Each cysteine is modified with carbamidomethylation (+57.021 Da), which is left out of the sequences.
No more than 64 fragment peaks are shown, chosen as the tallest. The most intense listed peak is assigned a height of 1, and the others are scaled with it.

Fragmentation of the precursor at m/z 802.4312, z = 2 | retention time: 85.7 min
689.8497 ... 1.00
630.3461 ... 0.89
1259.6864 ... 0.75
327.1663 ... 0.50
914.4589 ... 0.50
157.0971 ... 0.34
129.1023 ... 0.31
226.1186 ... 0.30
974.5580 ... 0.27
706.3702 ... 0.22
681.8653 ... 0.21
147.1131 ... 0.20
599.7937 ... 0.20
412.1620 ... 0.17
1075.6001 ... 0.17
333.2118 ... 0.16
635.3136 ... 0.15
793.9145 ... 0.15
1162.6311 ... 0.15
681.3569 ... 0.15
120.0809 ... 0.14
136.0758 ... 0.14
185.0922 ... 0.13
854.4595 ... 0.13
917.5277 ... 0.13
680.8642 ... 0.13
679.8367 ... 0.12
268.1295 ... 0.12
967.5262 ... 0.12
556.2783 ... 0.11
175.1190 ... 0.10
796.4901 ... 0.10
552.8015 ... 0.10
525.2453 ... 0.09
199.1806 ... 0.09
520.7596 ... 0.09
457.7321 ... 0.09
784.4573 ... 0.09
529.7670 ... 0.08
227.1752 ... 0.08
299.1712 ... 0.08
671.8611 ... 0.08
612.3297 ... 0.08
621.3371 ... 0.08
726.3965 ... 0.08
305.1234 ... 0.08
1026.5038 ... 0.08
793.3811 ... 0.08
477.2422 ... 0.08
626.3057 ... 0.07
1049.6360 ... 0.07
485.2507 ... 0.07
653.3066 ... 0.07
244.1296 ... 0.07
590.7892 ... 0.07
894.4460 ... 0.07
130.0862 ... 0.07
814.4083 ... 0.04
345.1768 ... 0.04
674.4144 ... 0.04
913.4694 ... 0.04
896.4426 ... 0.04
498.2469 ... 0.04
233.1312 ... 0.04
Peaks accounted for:
m/z 147.1131: y1
m/z 333.2118: y3
m/z 674.4144: y6
m/z 917.5277: y9
m/z 974.5580: y10
m/z 1075.6001: y11
m/z 1162.6311: y12
m/z 1259.6864: y13
m/z 630.3461: y13++
m/z 680.8642: y14++
m/z 157.0971: b1
m/z 244.1296: b2
m/z 345.1768: b3
m/z 130.0862: y1-NH3
m/z 621.3371: y13-H2O++
m/z 671.8611: y14-H2O++
m/z 226.1186: b2-H2O
m/z 327.1663: b3-H2O
m/z 129.1023: a1
m/z 793.9145: prec-NH3++
m/z 185.0922: internal PS
m/z 199.1806: internal II-CO
m/z 227.1752: internal II
Peptide call: (carb)-LSTPSTGGSVDIISVK
Est. probability: 0.99
Close rivals: none
Modifications: carbamylation on the N-terminus | Matched intensity: 49% | Bond coverage: 10 of 15 | Source protein: Nucleosome-remodeling factor subunit BPTF (BPTF, Q12830) | Precursor neutral mass: 1602.848 Da | Stretches of unproven order: G8-V10, D11-I13, S14-V15

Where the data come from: The sample is from Homo sapiens. The sample: strain: U2OS; treatment: untreated; time: 0 h; extract: His10-SUMO-2 conjugate purification (denaturing). Protein cleavage by trypsin. The data were collected using HCD fragmentation.